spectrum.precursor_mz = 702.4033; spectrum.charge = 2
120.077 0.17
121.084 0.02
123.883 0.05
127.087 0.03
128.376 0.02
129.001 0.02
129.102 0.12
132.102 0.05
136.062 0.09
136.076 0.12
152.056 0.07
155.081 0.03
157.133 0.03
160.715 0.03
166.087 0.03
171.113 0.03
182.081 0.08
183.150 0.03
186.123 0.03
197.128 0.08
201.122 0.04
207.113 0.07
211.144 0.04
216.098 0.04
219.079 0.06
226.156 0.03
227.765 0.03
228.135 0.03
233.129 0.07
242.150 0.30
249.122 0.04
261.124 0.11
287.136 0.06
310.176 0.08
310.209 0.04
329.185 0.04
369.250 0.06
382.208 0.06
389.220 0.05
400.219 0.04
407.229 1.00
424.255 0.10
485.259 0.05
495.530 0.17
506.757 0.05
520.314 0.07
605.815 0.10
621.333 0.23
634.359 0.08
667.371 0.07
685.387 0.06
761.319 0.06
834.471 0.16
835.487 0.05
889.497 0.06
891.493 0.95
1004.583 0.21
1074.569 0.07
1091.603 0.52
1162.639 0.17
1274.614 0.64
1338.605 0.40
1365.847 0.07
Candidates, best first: {"GALASLGSLNIPYK": 0.99}
Chemical formula: C64H106N16O19
Calculated mass: 1402.7820 Da
Intensity explained: 56%
Bonds covered: 9 of 13
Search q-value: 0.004
Species: Homo sapiens
Neutral mass: 1402.792 Da
Identified fragments: 407.23 is y3, 891.49 is y8, 1091.60 is y10, 242.15 is b3, 1004.58 is y9, 1162.64 is y11, 834.47 is y7, 136.08 is imm. Y, 129.10 is y1-H2O, 261.12 is internal PY, 634.36 is y5, 310.18 is y2, 520.31 is y4, 233.13 is internal PY-CO, 382.21 is b5-H2O, 389.22 is y3-H2O, 211.14 is internal IP, 201.12 is internal SL, 400.22 is b5, 329.19 is internal ASLG, 228.14 is internal LN, 171.11 is internal LG, 183.15 is internal IP-CO

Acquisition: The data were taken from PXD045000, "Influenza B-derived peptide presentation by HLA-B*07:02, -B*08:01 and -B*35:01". The sample originates from Homo sapiens. Experimental condition: strain: C1R.B*35:01; material: B-lymphoblastoid cells; genotype: transfected with HLA-B*35:01; treatment: uninfected; extract: HLA class I peptides immunopurified with W6/32 antibody; fraction: pool 7. Undigested sample; no protease applied. Note that the instrument was Q Exactive.